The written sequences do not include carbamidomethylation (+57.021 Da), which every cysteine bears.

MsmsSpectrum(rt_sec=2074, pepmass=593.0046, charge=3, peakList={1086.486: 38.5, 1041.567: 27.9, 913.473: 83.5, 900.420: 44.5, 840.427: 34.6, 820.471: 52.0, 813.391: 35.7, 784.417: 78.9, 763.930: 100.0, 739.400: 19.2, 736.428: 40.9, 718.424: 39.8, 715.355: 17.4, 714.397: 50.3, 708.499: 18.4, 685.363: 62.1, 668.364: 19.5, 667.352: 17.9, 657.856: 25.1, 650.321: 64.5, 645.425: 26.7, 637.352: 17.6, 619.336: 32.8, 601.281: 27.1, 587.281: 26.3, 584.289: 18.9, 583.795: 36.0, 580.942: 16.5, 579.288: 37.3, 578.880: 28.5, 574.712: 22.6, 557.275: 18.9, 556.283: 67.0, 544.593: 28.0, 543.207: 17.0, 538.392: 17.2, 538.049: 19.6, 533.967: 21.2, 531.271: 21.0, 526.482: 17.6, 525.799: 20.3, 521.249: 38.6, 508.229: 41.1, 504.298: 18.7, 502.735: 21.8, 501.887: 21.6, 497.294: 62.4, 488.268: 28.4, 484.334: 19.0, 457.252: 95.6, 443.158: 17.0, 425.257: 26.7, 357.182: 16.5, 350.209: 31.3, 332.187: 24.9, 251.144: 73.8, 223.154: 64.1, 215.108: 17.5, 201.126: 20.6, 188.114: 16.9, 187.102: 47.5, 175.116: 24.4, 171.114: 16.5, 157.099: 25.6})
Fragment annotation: 457.252 y4, 685.363 y6 +EV, 913.473 y8 +EV, 1041.567 y9 +K, 657.856 y12^2 +SSV, 714.397 y13^2 +I, 763.930 y14^2 +V, 820.471 y15^2 +L, 736.428 b7, 497.294 b9^2 +KE, 667.352 y6-H2O, 718.424 b7-H2O, 223.154 a2
Proposed peptide: HLVISSVKEVEVPQGR
Posterior probability: 99%
Formula: C78H133N23O24
Monoisotopic mass: 1775.9894 Da
Error: +1.5 ppm
Matched intensity: 33%
Cleavages seen: 9 of 15
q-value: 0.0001
Organism: Toxoplasma gondii
Order not fixed by the main ion series: S5-V7, E11-V12, P13-R16
Probably co-isolated: VGESYAAFADR, charge 2, m/z 593.28; its peaks: 579.288 y5, 650.321 y6, 813.391 y7, 900.420 y8, 1086.486 y10

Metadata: The sample originates from Toxoplasma gondii ME49. Conditions of this sample: extract: streptavidin enrichment of biotinylated proteins, in-gel tryptic digest. Protein cleavage by trypsin.